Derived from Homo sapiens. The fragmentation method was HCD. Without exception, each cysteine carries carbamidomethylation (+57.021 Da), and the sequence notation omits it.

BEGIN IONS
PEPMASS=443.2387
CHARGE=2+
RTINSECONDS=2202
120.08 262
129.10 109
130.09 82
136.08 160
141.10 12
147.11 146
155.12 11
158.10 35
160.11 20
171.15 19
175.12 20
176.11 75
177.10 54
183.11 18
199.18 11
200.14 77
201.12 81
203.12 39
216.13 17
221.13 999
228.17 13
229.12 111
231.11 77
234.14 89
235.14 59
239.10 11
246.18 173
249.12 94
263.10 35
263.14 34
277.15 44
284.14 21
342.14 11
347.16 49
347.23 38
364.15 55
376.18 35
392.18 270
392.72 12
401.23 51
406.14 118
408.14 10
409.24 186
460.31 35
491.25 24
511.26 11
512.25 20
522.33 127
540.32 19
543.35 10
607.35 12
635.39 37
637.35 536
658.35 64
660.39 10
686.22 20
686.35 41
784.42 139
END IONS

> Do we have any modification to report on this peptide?
The answer is no.

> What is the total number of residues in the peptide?
A total of 7 residues.

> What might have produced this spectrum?
  TFDIYVK | 99%

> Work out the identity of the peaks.
- 120.08: imm(F)
- 129.10: y1-H2O
- 130.09: y1-NH3
- 136.08: imm(Y)
- 147.11: y1
- 201.12: int(DI-CO)
- 221.13: a2
- 228.17: y2-H2O
- 229.12: int(DI)
- 231.11: b2-H2O
- 235.14: int(YV-CO)
- 246.18: y2
- 249.12: b2
- 263.10: int(FD)
- 263.14: int(YV)
- 277.15: int(IY)
- 364.15: b3
- 376.18: int(FDI)
- 392.18: int(DIY)
- 392.72: y6 2+
- 409.24: y3
- 491.25: int(DIYV)
- 522.33: y4
- 637.35: y5
- 784.42: y6

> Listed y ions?
y1, y2, y3, y4, y5 and y6.

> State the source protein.
cAMP-dependent protein kinase type II-beta regulatory subunit (PRKAR2B, P31323), residues 198 to 204.

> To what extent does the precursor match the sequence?
Taking 443.2395 as the calculated m/z, the error equals -1.7 ppm.

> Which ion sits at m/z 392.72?
That peak, m/z 392.72, is y6 2+: the last 6 residues (FDIYVK), charge 2+.